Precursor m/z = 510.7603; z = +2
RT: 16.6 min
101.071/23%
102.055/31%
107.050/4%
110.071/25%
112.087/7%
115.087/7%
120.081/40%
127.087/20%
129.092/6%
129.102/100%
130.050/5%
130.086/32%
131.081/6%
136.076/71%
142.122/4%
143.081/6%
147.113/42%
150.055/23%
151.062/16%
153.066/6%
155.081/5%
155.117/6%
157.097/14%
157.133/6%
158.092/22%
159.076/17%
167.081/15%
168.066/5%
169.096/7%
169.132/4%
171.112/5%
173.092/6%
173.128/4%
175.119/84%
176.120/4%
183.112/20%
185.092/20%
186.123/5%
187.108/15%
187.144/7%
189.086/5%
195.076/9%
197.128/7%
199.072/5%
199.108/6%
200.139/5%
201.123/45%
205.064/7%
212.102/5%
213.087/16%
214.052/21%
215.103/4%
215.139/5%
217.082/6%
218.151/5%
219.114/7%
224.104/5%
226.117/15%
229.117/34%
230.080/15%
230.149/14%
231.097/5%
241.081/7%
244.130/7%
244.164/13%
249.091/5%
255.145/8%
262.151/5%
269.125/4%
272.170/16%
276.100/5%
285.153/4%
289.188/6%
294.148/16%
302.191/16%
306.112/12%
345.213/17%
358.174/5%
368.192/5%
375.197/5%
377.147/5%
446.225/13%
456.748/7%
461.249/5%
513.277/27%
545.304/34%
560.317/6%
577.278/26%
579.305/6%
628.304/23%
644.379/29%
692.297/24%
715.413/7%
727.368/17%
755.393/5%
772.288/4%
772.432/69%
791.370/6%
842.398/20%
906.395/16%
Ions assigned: 175.119 -> y1 +R | 375.197 -> y3 +AE | 545.304 -> y5 +GI | 644.379 -> y6 +V | 715.413 -> y7 +A | 772.432 -> y8 +G | 249.091 -> b2 +TM(+15.99) | 306.112 -> b3 +G | 377.147 -> b4 +A | 158.092 -> y1-NH3 | 358.174 -> y3-NH3 | 755.393 -> y8-NH3 | 185.092 -> b2-CH4SO | 628.304 -> b7-H2O | 276.100 -> internal M(+15.99)GA | 285.153 -> internal GAVG | 102.055 -> immonium E | 112.087 -> immonium R-NH3 | 176.120 -> y1 M+1
Rank 1: TM(+15.99)GAVGIAER
Assignment confidence: 0.99
Modifications: oxidation on M2; Chemical formula: C41H73N13O15S; Calculated monoisotopic mass: 1019.5070 Da; Intensity explained: 25%; Bond coverage: 6 of 9; Species: Phaeodactylum tricornutum; Precursor neutral mass: 1019.506 Da

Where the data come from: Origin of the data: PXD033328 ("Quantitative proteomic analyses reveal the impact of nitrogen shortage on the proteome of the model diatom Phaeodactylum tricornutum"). The sample material stems from Phaeodactylum tricornutum. 20 µg protein stacked in NuPAGE gel, in-gel trypsin digestion, tip-based strong cation exchange into 4 fractions, C18 desalting; nanoLC (Reprosil C18, 140 min gradient) on Q Exactive HF, data-dependent MS/MS. Conditions of this sample: strain: Pt1 CCMP2561; material: cells; time: 7 days. Proteolytic enzyme: trypsin. Which instrument and fragmentation? Q Exactive HF and HCD.